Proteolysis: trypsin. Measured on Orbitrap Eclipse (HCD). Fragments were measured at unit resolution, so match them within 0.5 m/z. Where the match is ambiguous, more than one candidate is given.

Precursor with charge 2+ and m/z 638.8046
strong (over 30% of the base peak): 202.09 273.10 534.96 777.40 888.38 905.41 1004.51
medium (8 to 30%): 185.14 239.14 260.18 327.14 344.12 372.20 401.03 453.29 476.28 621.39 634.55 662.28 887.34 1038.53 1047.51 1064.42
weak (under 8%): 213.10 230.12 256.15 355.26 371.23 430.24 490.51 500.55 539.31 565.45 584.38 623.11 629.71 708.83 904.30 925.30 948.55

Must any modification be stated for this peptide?
Modifications to report: none.

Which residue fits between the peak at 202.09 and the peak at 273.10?
Peak-to-peak difference 71.01; matches alanine (A), residue mass 71.04.

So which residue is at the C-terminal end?
It is lysine (K).

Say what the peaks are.
y2 +LK (260.18), y4 +SE (476.28), y6 +AD (662.28), y7 +D (777.40), y8 +Q (905.41), y8^2 (453.29), y9 +V (1004.51), b2 +SN (202.09), b3 +A (273.10), b4 +V (372.20), b9 (888.38), y3-H2O (371.23), y8-H2O (887.34), b2-NH3 (185.14), b3-NH3 (256.15), b4-NH3 (355.26), a4 (344.12), precursor-H2O^2 (629.71)

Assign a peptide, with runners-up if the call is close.
SNAVQDADSELK, probability 99%

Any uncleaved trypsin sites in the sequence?
There are none.